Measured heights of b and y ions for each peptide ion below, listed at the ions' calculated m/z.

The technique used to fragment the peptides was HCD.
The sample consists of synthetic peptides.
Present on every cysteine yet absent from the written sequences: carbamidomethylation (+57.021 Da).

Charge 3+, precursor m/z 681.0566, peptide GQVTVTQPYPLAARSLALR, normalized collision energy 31
<peaks>
(175.119,108) y1
(186.087,675) b2
(285.156,157) b3
(288.203,9) y2
(359.240,4) y3
(386.203,91) b4
(429.269,4) y8++
(472.324,4) y4
(485.272,28) b5
(534.338,65) y10++
(559.356,13) y5
(586.320,17) b6
(615.870,22) y11++
(664.396,907) y12++
(714.378,6) b7
(728.425,229) y13++
(778.949,1000) y14++
(811.431,8) b8
(828.483,368) y15++
(879.007,755) y16++
(928.541,265) y17++
(1067.668,10) y10
(1327.784,17) y12
</peaks>

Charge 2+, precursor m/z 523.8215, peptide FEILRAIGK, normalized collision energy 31
<peaks>
(147.113,413) y1
(204.134,674) y2
(277.118,1000) b2
(317.218,84) y3
(365.716,54) b6++
(385.766,465) y7++
(388.255,57) y4
(390.202,124) b3
(450.287,281) y8++
(503.286,31) b4
(544.357,197) y5
(657.441,541) y6
(659.388,60) b5
(730.425,150) b6
(770.525,938) y7
(843.509,388) b7
(899.567,242) y8
(900.530,315) b8
</peaks>

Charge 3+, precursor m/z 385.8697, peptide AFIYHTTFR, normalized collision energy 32
<peaks>
(175.119,236) y1
(212.121,13) y3++
(219.113,137) b2
(331.174,1000) y5++
(412.706,295) y6++
(423.235,259) y3
(469.248,69) y7++
(491.245,2) b8++
(524.283,938) y4
(542.782,20) y8++
(661.342,523) y5
(824.405,302) y6
(937.489,14) y7
</peaks>

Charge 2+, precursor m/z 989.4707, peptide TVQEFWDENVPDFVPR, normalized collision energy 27
<peaks>
(201.123,109) b2
(272.172,390) y2
(329.182,139) b3
(371.240,179) y3
(458.225,218) b4
(518.309,136) y4
(730.388,1000) y6
(943.500,195) y8
(1187.569,361) y10
(1373.648,322) y11
(1520.717,119) y12
(1649.759,204) y13
</peaks>

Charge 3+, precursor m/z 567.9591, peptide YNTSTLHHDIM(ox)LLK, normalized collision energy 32
<peaks>
(147.113,401) y1
(187.144,38) y3++
(260.197,251) y2
(278.114,562) b2
(373.281,68) y3
(379.161,78) b3
(443.247,239) y7++
(511.776,420) y8++
(520.316,77) y4
(568.318,227) y9++
(618.842,272) y10++
(633.400,137) y5
(662.358,429) y11++
(665.298,85) b11++
(712.882,1000) y12++
(721.840,17) b12++
(748.427,163) y6
(769.903,616) y13++
(885.486,367) y7
(1022.545,174) y8
(1135.629,27) y9
</peaks>

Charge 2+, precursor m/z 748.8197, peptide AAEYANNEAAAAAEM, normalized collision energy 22
<peaks>
(143.081,214) b2
(150.058,716) y1
(272.124,916) b3
(279.101,982) y2
(350.138,492) y3
(421.175,377) y4
(492.212,436) y5
(506.225,192) b5
(563.249,284) y6
(863.353,232) b8
(934.390,386) b9
(1005.427,424) b10
(1076.464,1000) b11
(1147.501,635) b12
(1218.539,440) b13
</peaks>

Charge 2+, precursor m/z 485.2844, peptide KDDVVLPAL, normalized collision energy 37
<peaks>
(132.102,556) y1
(203.139,216) y2
(244.129,313) b2
(300.192,845) y3
(359.156,290) b3
(413.276,46) y4
(458.225,361) b4
(557.293,686) b5
(670.377,1000) b6
(838.467,53) b8
</peaks>

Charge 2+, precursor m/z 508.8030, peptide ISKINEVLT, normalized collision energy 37
<peaks>
(120.066,1000) y1
(201.123,204) b2
(233.150,455) y2
(329.218,122) b3
(343.198,93) b6++
(442.302,240) b4
(556.345,168) b5
(685.388,923) b6
(784.456,495) b7
(816.483,31) y7
(897.540,43) b8
</peaks>

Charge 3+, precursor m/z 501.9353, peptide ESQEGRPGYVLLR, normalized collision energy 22
<peaks>
(175.119,8) y1
(201.147,13) y3++
(217.082,27) b2
(250.681,27) y4++
(288.203,36) y2
(332.213,12) y5++
(344.156,3) b6++
(345.140,10) b3
(401.287,136) y3
(409.250,122) y7++
(474.183,8) b4
(487.301,57) y8++
(500.355,96) y4
(515.811,1000) y9++
(580.333,688) y10++
(644.362,233) y11++
(663.419,23) y5
(687.306,5) b6
(687.878,56) y12++
(720.440,18) y6
(817.493,65) y7
</peaks>